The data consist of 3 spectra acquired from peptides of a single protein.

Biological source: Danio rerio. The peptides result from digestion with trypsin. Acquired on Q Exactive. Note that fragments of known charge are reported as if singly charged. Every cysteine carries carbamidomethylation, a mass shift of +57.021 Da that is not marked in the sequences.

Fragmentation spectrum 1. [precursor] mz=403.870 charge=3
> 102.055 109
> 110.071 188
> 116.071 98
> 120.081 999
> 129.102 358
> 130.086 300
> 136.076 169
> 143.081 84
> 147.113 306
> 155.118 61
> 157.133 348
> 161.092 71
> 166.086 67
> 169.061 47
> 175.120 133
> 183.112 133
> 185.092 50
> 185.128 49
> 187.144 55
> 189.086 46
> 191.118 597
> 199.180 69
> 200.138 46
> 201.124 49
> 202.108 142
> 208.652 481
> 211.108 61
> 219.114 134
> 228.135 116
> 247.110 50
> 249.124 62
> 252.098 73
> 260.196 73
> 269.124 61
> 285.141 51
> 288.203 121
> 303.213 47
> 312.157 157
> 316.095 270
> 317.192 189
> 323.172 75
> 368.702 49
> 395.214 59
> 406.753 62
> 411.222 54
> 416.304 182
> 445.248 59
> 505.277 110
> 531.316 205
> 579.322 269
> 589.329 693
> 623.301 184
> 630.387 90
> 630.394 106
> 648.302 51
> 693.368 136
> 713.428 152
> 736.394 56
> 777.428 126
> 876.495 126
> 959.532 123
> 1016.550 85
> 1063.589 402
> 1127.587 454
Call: EGM(ox)VM(ox)VDIRK (confidence 99%)
Assigned peaks: y1 = 147.113 | y2 = 303.213 | y3^2 = 208.652 | y5 = 630.394 | y6 = 777.428 | y7 = 876.495 | y1-18 = 129.102 | y1-17 = 130.086 | y3-17^2 = 200.138 | y6-64 = 713.428 | y8-64 = 959.532 | y9-64 = 1016.550 | b2-18 = 169.061 | b3-18 = 316.095 | a1 = 102.055

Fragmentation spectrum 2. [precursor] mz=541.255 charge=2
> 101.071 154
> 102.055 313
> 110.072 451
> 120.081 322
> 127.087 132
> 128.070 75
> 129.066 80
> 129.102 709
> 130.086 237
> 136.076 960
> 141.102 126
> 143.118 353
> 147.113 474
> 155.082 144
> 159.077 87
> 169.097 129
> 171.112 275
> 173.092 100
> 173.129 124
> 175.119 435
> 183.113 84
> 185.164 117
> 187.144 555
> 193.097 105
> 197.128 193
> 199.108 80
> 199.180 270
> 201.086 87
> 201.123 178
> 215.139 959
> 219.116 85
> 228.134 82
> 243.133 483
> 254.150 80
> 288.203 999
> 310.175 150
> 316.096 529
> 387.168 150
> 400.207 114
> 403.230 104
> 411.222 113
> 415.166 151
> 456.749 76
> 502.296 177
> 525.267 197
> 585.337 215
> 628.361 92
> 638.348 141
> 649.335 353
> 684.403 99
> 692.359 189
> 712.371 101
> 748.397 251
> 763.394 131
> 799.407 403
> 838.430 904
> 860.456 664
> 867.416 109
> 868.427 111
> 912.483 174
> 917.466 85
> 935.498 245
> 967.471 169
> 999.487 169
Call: EGM(ox)VM(ox)VDIR (confidence 99%)
Assigned peaks: y1 = 175.119 | y2 = 288.203 | y3 = 403.230 | y4 = 502.296 | y5 = 649.335 | y6 = 748.397 | y5-64 = 585.337 | y6-64 = 684.403 | b3-18 = 316.096 | b4-18 = 415.166 | a1 = 102.055 | a2 = 159.077

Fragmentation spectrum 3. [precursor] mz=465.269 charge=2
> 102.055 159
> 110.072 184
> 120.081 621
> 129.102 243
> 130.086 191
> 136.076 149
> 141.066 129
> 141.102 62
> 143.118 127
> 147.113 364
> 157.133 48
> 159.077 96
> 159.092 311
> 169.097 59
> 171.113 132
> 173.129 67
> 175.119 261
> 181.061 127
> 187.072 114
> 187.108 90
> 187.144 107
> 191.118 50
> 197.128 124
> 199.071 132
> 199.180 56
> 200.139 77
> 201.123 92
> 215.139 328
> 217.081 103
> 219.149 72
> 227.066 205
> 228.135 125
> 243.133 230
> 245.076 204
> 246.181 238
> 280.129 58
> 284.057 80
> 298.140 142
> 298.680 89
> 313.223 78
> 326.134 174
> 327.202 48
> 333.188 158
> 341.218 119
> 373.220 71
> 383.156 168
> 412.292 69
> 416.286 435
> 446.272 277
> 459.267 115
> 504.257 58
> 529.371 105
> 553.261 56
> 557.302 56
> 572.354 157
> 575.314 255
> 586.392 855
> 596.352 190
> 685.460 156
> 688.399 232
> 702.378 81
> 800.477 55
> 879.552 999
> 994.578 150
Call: EDVGLGLVK (confidence 99%)
Assigned peaks: y1 = 147.113 | y2 = 246.181 | y4 = 416.286 | y5 = 529.371 | y6 = 586.392 | y7 = 685.460 | b2 = 245.076 | y1-18 = 129.102 | y1-17 = 130.086 | b2-18 = 227.066 | b3-18 = 326.134 | b4-18 = 383.156 | b6-18 = 553.261 | a1 = 102.055 | a2 = 217.081 | internal GLG = 228.135 | internal VGLG = 327.202 | internal GLGL = 341.218

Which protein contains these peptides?
Staphylococcal nuclease domain-containing protein 1 (snd1, Q7ZT42).

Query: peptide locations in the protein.
EDVGLGLVK (852-860), EGMVMVDIR (861-869), EGMVMVDIRK (861-870).

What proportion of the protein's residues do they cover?
Residues covered: 19; residues in the protein: 897; coverage: 2%.